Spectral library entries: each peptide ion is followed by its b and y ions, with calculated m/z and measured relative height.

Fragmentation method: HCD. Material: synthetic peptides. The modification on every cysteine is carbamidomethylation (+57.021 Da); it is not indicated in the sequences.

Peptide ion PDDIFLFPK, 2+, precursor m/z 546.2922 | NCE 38
147.11 20 y1
213.09 15 b2
244.17 100 y2
328.11 63 b3
391.23 29 y3
441.20 15 b4
504.32 6 y4
588.27 15 b5
651.39 9 y5
701.35 4 b6
764.47 3 y6
848.42 1 b7
879.50 3 y7
994.52 8 y8

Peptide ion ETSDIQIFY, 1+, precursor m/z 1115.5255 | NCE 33
182.08 4 y1
231.10 15 b2
318.13 5 b3
329.15 29 y2
433.16 100 b4
546.24 81 b5
570.29 6 y4
674.30 82 b6
787.38 25 b7
934.45 2 b8

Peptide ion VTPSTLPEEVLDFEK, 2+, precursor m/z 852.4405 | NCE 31
147.11 2 y1
201.12 6 b2
276.16 2 y2
298.18 1 b3
385.21 1 b4
423.22 6 y3
486.26 1 b5
538.25 8 y4
553.27 10 y9++
599.34 3 b6
609.82 2 y10++
651.33 10 y5
750.40 5 y6
752.38 14 y13++
802.91 2 y14++
879.45 5 y7
1008.49 4 y8
1105.54 100 y9
1218.63 11 y10
1319.67 9 y11
1406.70 7 y12
1503.76 10 y13

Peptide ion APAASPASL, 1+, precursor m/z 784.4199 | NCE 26
169.10 12 b2
219.13 3 y2
240.13 12 b3
290.17 2 y3
311.17 9 b4
387.22 100 y4
398.20 70 b5
474.26 35 y5
495.26 6 b6
545.29 6 y6
566.29 22 b7
616.33 2 y7
653.33 18 b8
713.38 10 y8

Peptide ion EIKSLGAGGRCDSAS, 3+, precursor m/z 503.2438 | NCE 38
106.05 100 y1
177.09 14 y2
243.13 5 b2
371.23 3 b3
378.72 1 b8++
458.26 10 b4
571.34 4 b5
622.81 6 b12++
628.37 3 b6
666.32 2 b13++
752.30 3 y7
809.32 7 y8
880.36 1 y9
937.38 2 y10
1050.46 1 y11

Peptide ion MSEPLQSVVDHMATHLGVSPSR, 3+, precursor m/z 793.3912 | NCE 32
175.12 10 y1
219.08 21 b2
348.12 12 b3
359.20 17 y3
426.74 9 y8++
445.18 5 b4
446.24 33 y4
545.30 6 y5
578.30 5 y11++
602.33 93 y6
646.83 42 y12++
704.34 30 y13++
715.41 51 y7
753.88 54 y14++
803.41 28 y15++
832.38 5 b15++
846.93 98 y16++
852.47 27 y8
910.96 55 y17++
953.52 28 y9
967.50 37 y18++
1016.03 100 y19++
1024.55 57 y10
1080.55 9 y20++
1124.06 19 y21++
1155.59 29 y11
1292.65 36 y12
1407.68 22 y13
1506.75 19 y14

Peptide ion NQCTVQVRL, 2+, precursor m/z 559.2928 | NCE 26
132.10 1 y1
243.11 41 b2
288.20 21 y2
307.70 1 y5++
387.27 14 y3
403.14 11 b3
438.24 4 y7++
493.75 9 b8++
502.27 9 y8++
504.19 3 b4
515.33 34 y4
603.26 2 b5
614.40 20 y5
715.45 42 y6
731.31 2 b6
830.38 3 b7
875.48 100 y7
1003.54 1 y8

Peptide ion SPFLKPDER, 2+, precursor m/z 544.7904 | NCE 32
175.12 13 y1
185.09 22 b2
304.16 100 y2
322.67 4 y5++
332.16 48 b3
379.21 2 y6++
419.19 2 y3
445.24 15 b4
452.75 14 y7++
457.73 1 b8++
501.27 26 y8++
516.24 57 y4
573.34 5 b5
644.34 44 y5
757.42 39 y6
785.42 15 b7
904.49 27 y7
914.46 1 b8
1001.54 1 y8

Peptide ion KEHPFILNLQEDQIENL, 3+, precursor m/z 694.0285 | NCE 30
132.10 100 y1
246.14 62 y2
258.14 12 b2
376.71 25 b6++
395.20 34 b3
433.25 42 b7++
546.81 24 b9++
610.84 28 b10++
675.36 31 b11++
732.88 26 b12++
752.41 46 b6
796.91 95 b13++
853.45 75 b14++
865.49 20 b7
917.97 28 b15++
974.99 26 b16++